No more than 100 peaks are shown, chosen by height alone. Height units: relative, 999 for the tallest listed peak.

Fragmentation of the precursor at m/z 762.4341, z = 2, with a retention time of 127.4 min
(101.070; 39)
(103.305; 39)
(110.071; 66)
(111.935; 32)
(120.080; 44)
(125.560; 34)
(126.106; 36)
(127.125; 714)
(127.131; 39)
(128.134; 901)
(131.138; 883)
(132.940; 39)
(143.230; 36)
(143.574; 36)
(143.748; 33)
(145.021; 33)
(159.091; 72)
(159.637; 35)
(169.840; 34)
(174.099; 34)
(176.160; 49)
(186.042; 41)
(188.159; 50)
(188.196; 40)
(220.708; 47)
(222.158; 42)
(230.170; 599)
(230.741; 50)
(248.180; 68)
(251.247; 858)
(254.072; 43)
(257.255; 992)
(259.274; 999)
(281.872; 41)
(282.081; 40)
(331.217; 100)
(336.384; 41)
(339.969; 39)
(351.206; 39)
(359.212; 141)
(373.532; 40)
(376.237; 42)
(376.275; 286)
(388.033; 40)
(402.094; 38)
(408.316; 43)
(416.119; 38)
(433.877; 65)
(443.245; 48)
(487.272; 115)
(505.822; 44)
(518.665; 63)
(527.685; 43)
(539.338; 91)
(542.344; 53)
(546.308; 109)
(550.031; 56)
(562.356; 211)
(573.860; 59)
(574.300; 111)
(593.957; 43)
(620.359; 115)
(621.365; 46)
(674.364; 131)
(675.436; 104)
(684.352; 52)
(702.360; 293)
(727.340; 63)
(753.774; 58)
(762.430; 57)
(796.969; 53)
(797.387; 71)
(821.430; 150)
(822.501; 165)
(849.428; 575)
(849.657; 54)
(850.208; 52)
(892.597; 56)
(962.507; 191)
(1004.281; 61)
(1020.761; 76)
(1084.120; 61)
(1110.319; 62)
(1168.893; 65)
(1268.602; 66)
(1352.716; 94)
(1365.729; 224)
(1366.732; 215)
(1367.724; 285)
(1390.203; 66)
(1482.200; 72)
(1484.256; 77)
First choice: [TMT6plex]-EQSQFIWK[TMT6plex]
Confidence in the match: very strong, 99%
Calculated mass: 1522.8550 Da; Share of listed intensity explained: 47%; Backbone bonds with an ion: 7 of 7; From protein: Poly [ADP-ribose] polymerase (MGAL_10B060864, A0A8B6H758); Protein's organism: Mytilus galloprovincialis; Order not shown by the fragments: none
Marked peaks: 376.275 y1; 562.356 y2; 675.436 y3; 822.501 y4; 359.212 b1; 487.272 b2; 574.300 b3; 702.360 b4; 849.428 b5; 962.507 b6; 684.352 b4-H2O; 331.217 a1; 546.308 a3; 674.364 a4; 821.430 a5; 762.430 p 2+; 101.070 immonium Q; 120.080 immonium F; 159.091 immonium W; 230.170 intact tag; 127.125 reporter ion; 127.131 reporter ion; 128.134 reporter ion; 131.138 reporter ion

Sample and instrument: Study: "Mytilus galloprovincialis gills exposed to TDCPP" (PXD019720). Organism: Mytilus galloprovincialis. Peptides were produced with trypsin as the protease. For these measurements the instrument was LTQ Orbitrap Elite.